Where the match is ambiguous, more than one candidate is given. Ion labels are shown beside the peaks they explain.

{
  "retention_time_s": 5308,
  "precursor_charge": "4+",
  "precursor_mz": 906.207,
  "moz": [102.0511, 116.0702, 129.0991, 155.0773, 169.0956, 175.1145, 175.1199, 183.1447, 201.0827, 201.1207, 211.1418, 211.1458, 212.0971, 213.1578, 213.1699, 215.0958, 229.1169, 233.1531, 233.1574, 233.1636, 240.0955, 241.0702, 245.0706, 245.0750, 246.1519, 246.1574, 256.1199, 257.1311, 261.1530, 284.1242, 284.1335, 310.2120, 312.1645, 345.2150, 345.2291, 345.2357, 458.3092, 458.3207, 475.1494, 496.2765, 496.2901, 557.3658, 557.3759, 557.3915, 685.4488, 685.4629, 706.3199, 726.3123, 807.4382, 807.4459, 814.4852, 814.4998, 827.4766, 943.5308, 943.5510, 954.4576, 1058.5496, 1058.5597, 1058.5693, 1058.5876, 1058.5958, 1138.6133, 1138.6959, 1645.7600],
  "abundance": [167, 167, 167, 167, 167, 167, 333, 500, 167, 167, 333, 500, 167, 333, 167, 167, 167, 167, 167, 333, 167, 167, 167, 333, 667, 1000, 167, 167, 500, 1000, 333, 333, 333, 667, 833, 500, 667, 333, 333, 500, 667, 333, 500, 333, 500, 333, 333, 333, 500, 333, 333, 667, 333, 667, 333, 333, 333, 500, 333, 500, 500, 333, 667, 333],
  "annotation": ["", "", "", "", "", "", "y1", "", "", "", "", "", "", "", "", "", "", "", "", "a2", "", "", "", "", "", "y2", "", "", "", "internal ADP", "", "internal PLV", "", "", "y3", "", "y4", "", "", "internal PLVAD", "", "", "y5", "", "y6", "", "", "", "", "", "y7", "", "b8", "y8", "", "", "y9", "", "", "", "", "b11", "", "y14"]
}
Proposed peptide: FIAPLVADPDVPGEAGGAADLDDEDLDEEQVLVAR
Certainty: 0.90
Mods: none
Calculated monoisotopic mass: 3620.7370 Da
Explained intensity: 34%
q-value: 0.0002
From protein: Vacuolar protein sorting-associated protein 35 (CHLRE_01g029650v5, A0A2K3E6N4)
Protein's organism: Chlamydomonas reinhardtii
Observed mass: 3620.799 Da
Order taken from the database: F1-D8, P9-V11, P12-L21, D22-L26

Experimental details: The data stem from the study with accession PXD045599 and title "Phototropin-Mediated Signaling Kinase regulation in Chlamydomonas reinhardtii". Source species: Chlamydomonas reinhardtii. The sample was digested using trypsin. Spectra were acquired on TripleTOF 5600.